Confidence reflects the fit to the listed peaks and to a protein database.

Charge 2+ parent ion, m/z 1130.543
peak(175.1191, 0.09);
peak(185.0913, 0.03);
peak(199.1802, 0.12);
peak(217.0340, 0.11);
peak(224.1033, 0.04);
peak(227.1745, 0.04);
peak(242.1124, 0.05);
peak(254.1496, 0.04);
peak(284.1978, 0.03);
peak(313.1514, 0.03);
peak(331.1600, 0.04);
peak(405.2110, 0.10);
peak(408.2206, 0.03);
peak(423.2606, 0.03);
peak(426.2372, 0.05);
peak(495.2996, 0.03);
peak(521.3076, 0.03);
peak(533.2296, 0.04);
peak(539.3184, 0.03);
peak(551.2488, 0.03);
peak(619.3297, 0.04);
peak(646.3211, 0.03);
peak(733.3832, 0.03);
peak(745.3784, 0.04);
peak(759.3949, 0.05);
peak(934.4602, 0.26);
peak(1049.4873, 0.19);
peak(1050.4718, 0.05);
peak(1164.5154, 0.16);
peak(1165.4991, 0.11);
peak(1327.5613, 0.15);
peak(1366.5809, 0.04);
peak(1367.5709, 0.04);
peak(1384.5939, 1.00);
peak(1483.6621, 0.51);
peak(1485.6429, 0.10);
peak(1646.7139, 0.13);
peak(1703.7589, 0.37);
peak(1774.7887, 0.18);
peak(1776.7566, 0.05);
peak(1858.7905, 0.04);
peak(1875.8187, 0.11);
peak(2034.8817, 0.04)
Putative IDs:
1. LIGTTAGYVGYDDNSNTLTER: 0.99
Elemental formula: C96H150N26O37
Matched intensity: 79%
Bond coverage: 16 of 20
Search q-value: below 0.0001
Order taken from the database: N14-S15, T17-L18, T19-E20
Peaks accounted for:
* 1384.59 = y12
* 1483.66 = y13
* 1703.76 = y15
* 934.46 = y8
* 1049.49 = y9
* 1774.79 = y16
* 1164.52 = y10
* 1327.56 = y11
* 1646.71 = y14
* 199.18 = a2
* 1875.82 = y17
* 405.21 = y3
* 175.12 = y1
* 759.39 = b8-H2O
* 331.16 = internal GTTA
* 227.17 = b2
* 619.33 = y5
* 1367.57 = y12-NH3
* 1858.79 = y17-NH3
* 1366.58 = y12-H2O
* 284.20 = b3
* 539.32 = b6-H2O
* 733.38 = y6

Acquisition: Source organism: Streptococcus mutans serotype C. Experimental condition: material: cytoplasmic membrane; medium: Terleckyj defined medium; genotype: srtA deletion. The peptides result from digestion with trypsin. The mass spectrometer was Q Exactive HF.